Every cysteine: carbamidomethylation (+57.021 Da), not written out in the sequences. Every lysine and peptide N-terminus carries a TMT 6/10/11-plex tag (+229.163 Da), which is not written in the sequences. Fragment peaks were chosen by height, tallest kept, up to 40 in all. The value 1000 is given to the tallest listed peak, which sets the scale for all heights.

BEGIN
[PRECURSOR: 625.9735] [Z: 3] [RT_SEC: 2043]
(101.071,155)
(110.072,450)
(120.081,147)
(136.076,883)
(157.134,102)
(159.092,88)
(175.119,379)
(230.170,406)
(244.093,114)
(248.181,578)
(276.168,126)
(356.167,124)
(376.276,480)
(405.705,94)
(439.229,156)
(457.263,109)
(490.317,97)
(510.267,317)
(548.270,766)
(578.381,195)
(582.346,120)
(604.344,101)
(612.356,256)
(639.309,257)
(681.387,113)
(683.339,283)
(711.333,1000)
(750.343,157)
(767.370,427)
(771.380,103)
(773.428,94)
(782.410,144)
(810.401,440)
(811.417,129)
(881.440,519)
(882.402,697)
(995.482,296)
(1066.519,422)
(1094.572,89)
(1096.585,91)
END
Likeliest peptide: TGCYVALDQEAYTR (very high)
PTMs: only the fixed ones | Molecular formula: C78[13C]4H127N20[15N]O27S | Calculated monoisotopic mass: 1874.9036 Da | Mass error: -2.6 ppm | Bonds covered: 11 of 13 | Protein's organism: Rattus norvegicus | Residues whose order the peaks leave open: T1-C3
Fragment annotation: 101.071 [Q immonium] | 136.076 [Y immonium] | 175.119 [y1] | 230.170 [intact tag] | 244.093 [int(DQ)] | 276.168 [y2] | 439.229 [y3] | 510.267 [y4] | 548.270 [b3] | 639.309 [y5] | 683.339 [a4] | 711.333 [b4] | 750.343 [y6-NH3] | 767.370 [y6] | 782.410 [a5] | 810.401 [b5] | 881.440 [b6] | 882.402 [y7] | 995.482 [y8] | 1066.519 [y9]

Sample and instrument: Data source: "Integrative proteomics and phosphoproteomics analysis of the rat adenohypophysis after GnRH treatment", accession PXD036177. Sampled organism(s): Rattus norvegicus. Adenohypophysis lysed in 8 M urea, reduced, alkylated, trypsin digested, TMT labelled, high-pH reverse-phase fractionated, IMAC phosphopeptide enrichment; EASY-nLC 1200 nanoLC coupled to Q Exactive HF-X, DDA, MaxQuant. Experimental condition: material: adenohypophysis; multiplexed conditions: negative control and GnRH (gonadorelin) treated. Protein digestion was performed with trypsin. How were the ions fragmented? By HCD.